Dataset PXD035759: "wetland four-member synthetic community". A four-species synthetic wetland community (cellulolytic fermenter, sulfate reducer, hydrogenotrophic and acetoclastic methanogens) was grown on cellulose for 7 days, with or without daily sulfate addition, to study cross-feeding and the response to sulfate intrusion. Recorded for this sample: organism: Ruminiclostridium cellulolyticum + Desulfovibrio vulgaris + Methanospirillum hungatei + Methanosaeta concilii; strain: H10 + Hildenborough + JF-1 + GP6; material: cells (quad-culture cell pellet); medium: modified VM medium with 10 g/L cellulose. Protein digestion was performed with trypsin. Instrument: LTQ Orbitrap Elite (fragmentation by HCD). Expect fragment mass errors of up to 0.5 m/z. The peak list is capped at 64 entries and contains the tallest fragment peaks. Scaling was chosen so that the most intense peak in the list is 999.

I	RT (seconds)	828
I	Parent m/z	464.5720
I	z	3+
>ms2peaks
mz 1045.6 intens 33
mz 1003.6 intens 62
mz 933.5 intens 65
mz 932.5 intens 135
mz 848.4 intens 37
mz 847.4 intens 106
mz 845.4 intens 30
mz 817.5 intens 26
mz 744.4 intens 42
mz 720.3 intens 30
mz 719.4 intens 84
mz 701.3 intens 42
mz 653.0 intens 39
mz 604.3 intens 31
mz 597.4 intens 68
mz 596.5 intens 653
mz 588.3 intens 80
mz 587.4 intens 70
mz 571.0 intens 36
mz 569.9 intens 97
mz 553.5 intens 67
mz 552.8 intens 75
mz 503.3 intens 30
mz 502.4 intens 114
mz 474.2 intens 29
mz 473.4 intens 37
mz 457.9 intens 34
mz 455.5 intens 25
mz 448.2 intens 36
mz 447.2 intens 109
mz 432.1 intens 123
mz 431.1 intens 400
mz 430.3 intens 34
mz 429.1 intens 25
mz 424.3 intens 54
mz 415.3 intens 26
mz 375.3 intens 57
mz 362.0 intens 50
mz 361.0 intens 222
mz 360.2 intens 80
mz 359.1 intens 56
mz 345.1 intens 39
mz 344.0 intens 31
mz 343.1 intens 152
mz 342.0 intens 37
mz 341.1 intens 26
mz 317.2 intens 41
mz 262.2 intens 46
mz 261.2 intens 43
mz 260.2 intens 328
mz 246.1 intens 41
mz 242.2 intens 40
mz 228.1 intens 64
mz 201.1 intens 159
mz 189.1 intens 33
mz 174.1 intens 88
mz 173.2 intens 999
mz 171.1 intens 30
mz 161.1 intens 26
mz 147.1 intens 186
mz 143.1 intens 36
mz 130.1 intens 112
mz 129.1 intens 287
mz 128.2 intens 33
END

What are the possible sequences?
SLSTGVKDNDDIK, probability 99%

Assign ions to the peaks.
129.1  y1-H2O
147.1  y1
173.2  a2
201.1  b2
242.2  y2-H2O
260.2  y2
360.2  y6++
375.3  y3
424.3  y7++
502.4  y9++
552.8  y10++
596.5  y11++
604.3  y5
653.0  y12++
701.3  y6-H2O
719.4  y6
720.3  y6 13C
847.4  y7
848.4  y7 13C
1003.6  y9

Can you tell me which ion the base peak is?
At m/z 173.2: a2, corresponding to the first 2 residues (SL), charge 1+, minus CO.

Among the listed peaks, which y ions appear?
y1, y2, y3, y5, y6, y7, y9, y10, y11 and y12.

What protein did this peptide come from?
Uncharacterized protein (Ccel_2891, B8I885, Ruminiclostridium cellulolyticum), residues 117 to 129.

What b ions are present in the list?
b2.